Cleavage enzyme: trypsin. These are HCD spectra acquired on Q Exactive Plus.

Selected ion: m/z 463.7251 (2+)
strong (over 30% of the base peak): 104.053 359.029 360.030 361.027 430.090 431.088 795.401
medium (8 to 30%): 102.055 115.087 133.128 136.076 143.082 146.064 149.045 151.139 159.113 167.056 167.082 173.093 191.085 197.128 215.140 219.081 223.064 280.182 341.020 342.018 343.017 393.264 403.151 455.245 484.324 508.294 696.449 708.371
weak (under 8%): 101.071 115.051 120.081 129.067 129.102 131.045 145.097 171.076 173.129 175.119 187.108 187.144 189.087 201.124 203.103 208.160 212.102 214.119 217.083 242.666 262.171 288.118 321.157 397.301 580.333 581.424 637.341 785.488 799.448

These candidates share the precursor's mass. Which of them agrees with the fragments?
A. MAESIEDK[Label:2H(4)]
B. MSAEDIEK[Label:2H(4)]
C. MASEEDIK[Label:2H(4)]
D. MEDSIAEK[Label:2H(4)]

B, namely MSAEDIEK[Label:2H(4)]. Matches among the b and y ions: 3 for A, 8 for B, 4 for C and 3 for D.

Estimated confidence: 0.99
What each peak is: 102.055 = imm(E), 104.053 = imm(M), 133.128 = y_1-H2O, 151.139 = y_1, 191.085 = a_2, 219.081 = b_2, 262.171 = y_2-H2O, 280.182 = y_2, 288.118 = internal SAE, 393.264 = y_3, 508.294 = y_4, 637.341 = y_5, 708.371 = y_6, 795.401 = y_7